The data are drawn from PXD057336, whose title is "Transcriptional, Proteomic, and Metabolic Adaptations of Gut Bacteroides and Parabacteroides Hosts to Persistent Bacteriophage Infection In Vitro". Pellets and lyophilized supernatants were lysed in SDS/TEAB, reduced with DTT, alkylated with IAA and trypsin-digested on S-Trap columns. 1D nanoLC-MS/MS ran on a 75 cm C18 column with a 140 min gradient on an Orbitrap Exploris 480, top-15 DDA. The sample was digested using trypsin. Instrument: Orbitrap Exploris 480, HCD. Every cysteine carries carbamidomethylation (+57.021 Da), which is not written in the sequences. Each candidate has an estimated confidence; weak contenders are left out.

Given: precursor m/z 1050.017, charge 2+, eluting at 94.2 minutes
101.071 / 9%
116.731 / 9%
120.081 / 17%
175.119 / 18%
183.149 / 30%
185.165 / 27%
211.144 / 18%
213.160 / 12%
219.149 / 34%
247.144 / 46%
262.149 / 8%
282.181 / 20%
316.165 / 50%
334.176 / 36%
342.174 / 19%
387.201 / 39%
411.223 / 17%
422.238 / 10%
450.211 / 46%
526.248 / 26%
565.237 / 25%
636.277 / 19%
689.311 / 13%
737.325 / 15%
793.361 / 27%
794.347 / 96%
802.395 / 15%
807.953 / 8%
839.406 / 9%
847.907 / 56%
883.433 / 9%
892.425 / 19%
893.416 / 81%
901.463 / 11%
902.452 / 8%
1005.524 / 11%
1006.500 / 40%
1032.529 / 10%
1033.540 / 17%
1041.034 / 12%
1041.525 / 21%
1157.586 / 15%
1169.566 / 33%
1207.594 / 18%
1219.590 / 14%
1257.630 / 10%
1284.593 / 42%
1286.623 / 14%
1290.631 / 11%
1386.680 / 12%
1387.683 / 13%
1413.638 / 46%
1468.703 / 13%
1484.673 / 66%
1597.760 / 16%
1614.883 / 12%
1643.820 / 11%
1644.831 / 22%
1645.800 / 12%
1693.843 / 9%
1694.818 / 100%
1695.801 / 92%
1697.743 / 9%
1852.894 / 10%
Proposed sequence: VFSAPIAEDYIVGTAN[+0.9840]GMSR
Conf.: probable
Modified residues: deamidation on N16
Molecular formula: C92H143N23O31S
Theoretical neutral mass: 2098.0041 Da
Share of listed intensity explained: 69%
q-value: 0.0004
Assigned peaks: 1694.818 y16, 794.347 y8, 893.416 y9, 1484.673 y14, 847.907 y16²⁺, 316.165 b3-H2O, 450.211 y4, 247.144 b2, 1413.638 y13, 1284.593 y12, 1006.500 y10, 387.201 b4-H2O, 334.176 b3, 219.149 a2, 1169.566 y11, 183.149 int PI-CO, 185.165 int IV-CO, 526.248 int PIAED, 565.237 y5, 282.181 int API, 636.277 y6, 175.119 y1, 211.144 int PI, 120.081 immonium F, 411.223 int PIAE, 1597.760 y15, 737.325 y7, 689.311 int PIAEDY, 213.160 int IV, 1852.894 y18, 839.406 y16-NH3²⁺, 883.433 y17²⁺, 262.149 y2